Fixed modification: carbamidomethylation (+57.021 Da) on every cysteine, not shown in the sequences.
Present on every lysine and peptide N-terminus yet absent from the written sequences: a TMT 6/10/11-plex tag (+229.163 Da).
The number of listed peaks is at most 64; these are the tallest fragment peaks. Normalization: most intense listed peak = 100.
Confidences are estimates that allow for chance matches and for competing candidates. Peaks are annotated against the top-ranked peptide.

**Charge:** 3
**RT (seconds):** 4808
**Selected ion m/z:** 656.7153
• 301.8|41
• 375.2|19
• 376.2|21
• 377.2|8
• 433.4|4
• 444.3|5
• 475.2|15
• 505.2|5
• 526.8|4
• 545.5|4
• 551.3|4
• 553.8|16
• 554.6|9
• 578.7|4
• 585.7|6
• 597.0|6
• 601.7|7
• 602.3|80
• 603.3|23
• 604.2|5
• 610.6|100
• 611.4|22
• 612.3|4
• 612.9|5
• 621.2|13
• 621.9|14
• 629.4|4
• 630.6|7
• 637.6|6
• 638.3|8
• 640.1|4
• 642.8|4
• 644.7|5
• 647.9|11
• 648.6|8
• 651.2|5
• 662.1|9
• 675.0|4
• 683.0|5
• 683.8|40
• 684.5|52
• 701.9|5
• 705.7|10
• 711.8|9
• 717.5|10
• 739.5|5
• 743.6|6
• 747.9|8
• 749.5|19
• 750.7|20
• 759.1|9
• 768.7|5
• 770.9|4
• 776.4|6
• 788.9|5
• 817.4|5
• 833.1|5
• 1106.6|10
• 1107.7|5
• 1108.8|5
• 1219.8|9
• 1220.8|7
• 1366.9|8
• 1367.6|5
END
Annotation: y1+ +K 376.2, y2+ +E 505.2, y3+ +P 602.3, y3++ 301.8, y4+ +F 749.5, y4++ 375.2, b5+ 817.4, b7+ +CE 1106.6, b7++ 553.8, b8+ +I 1219.8, b8++ 610.6, b9+ +F 1366.9, b9++ 683.8, y10-H2O++ 747.9, b9-H2O++ 675.0, y3+ iso1 603.3, b7+ iso1 1107.7, b8+ iso1 1220.8
Proposed sequence: LITFICEIFPEK
Certainty: 99%
Mods: only the fixed ones; Molecular formula: C88[13C]8H152N16[15N]2O23S; Monoisotopic mass: 1967.1208 Da; Error: +1.7 ppm; Bond coverage: 6 of 11; Protein's organism: Homo sapiens

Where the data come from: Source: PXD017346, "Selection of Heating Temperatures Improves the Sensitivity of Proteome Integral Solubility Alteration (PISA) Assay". The sample was sourced from Homo sapiens. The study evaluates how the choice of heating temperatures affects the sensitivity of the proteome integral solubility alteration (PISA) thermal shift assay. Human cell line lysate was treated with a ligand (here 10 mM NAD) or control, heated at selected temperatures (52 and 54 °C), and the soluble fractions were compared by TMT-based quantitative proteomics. Recorded for this sample: material: cell line lysate. Enzyme used for proteolysis: trypsin. Fragmentation was carried out by CID, with Orbitrap Fusion as the instrument. MS2 resolution: low (0.5 m/z tolerance).